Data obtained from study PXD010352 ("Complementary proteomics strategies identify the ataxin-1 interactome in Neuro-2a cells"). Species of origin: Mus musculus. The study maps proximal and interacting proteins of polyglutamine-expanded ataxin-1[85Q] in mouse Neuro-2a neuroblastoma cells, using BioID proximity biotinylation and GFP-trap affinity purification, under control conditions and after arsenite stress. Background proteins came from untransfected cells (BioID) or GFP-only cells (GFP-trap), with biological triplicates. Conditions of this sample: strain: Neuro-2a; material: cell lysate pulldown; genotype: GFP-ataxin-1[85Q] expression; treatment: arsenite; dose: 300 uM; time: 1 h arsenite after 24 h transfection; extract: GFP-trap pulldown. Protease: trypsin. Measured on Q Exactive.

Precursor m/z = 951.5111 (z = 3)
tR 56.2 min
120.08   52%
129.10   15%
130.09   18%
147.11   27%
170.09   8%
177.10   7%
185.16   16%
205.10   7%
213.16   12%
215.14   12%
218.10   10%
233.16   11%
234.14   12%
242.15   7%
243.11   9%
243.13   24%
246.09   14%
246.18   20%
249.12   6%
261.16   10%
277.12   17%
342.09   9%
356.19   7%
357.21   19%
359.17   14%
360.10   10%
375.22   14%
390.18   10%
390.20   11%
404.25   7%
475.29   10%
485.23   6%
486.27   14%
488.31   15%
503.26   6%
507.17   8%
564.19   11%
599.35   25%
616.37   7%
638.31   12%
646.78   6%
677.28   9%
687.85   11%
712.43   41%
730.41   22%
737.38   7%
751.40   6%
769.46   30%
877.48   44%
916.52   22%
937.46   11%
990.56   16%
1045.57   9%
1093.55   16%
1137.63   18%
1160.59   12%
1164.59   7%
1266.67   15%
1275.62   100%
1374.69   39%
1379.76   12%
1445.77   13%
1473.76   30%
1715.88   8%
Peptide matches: {"RVTEILGFEDDVVIEFIFNQLEVK": 0.99}
Error: +3.8 ppm; Cleavages seen: 20 of 23; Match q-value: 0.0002; Protein: Serine/arginine repetitive matrix protein 1 (Srrm1, Q52KI8)
Annotation:
  120.08 b2-NH3++
  129.10 y1-H2O
  130.09 y1-NH3
  147.11 y1
  177.10 internal GF-CO
  185.16 internal VI-CO
  205.10 internal GF
  213.16 internal VI
  215.14 internal EI-CO
  233.16 internal FI-CO
  242.15 internal QL
  243.11 internal NQ
  243.13 internal EI
  246.18 y2
  249.12 internal FE-CO
  261.16 internal FI
  277.12 internal FE
  342.09 internal EDD-H2O
  356.19 internal NQL
  357.21 y3-H2O
  360.10 internal EDD
  375.22 y3
  390.18 internal FNQ
  390.20 internal IEF
  485.23 internal NQLE
  486.27 b4
  488.31 y4
  503.26 internal IFNQ
  507.17 internal FEDD
  599.35 b5
  616.37 y5
  638.31 b11++
  687.85 b12++
  712.43 b6
  730.41 y6
  737.38 b13++
  769.46 b7
  877.48 y7
  916.52 b8
  990.56 y8
  1045.57 b9
  1137.63 y9
  1160.59 b10
  1266.67 y10
  1275.62 b11
  1374.69 b12
  1379.76 y11
  1445.77 a13
  1473.76 b13
  1715.88 b15